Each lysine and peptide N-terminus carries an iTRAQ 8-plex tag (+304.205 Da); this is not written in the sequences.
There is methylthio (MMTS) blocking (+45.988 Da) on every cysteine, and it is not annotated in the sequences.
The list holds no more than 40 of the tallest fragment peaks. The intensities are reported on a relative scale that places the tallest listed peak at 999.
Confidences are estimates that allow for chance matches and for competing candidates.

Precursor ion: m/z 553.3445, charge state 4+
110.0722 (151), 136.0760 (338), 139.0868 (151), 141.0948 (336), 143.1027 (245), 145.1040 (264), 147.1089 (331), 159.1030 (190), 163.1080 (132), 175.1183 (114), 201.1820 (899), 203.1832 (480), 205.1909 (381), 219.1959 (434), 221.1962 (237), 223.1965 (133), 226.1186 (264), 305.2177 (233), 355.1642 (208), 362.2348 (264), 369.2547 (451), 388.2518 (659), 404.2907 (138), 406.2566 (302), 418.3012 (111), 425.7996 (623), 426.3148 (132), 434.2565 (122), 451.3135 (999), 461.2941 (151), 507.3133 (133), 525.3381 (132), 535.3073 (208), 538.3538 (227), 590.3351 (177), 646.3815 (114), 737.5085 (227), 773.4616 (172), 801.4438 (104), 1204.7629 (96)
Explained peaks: 451.3135 -> y1+ +K, 737.5085 -> b1+ +K, 369.2547 -> b1++, 425.7996 -> b2++ +I, 538.3538 -> b4++ +PQ, 1204.7629 -> b5+ +E, 773.4616 -> b8++ +LNN
Suggested sequence: KIPQELNNITK 99%
Monoisotopic mass: 2209.3562 Da; Explained intensity: 25%; Protein match: RNA-binding protein 27 (RBM27, Q9P2N5); Residues whose order the peaks leave open: P3-Q4, L6-N8, I9-T10

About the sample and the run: The material is from Homo sapiens. Proteins were proteolysed with trypsin. MS instrument: TripleTOF 5600.